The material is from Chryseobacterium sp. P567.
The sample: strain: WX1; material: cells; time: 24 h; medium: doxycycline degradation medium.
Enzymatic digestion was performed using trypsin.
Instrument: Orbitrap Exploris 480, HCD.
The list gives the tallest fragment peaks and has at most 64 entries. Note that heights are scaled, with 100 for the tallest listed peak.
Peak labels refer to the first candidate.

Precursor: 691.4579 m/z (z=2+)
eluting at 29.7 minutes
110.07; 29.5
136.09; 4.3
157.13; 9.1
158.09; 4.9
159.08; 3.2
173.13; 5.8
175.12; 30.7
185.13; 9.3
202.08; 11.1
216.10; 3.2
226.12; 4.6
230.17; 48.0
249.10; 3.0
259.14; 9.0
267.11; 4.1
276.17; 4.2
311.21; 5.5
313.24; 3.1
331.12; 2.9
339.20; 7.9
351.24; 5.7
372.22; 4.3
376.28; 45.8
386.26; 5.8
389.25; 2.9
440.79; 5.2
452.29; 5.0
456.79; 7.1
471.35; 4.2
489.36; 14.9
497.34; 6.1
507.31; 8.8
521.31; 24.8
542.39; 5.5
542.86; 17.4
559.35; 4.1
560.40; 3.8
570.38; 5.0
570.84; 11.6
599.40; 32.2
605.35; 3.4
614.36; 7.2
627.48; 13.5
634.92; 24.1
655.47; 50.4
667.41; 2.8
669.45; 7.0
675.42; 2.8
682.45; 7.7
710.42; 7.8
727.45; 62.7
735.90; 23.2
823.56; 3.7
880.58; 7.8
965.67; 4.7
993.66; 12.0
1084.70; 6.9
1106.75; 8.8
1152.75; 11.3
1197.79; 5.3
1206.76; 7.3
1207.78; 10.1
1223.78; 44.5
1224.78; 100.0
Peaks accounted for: 157.13 a(2), 158.09 y(1)-NH3, 175.12 y(1), 185.13 b(2), 226.12 int(PAG), 230.17 tag ion, 259.14 y(2)-NH3, 276.17 y(2), 339.20 int(PAGL), 372.22 y(3)-NH3, 389.25 y(3), 440.79 b(7)(2+), 452.29 int(PAGLL), 471.35 int(LK[TMT6plex]), 497.34 b(8)(2+), 542.39 int(ALK[TMT6plex]), 542.86 y(8)(2+), 559.35 y(5), 599.40 y(9)(2+), 627.48 a(4), 634.92 y(10)(2+), 655.47 b(4), 682.45 parent-H2O(2+), 710.42 y(7)-NH3, 727.45 y(7), 823.56 b(6), 880.58 b(7), 965.67 a(8), 993.66 b(8), 1084.70 y(8), 1106.75 b(9), 1197.79 y(9)
Suggested sequence: LALK[TMT6plex]PAGLLTR
Certainty: 0.99
Runners-up: -
PTMs: a TMT 6/10/11-plex tag on K4
Molecular formula: C61[13C]4H117N16[15N]O15
Calculated mass: 1380.9020 Da
Cleavages seen: 9 of 10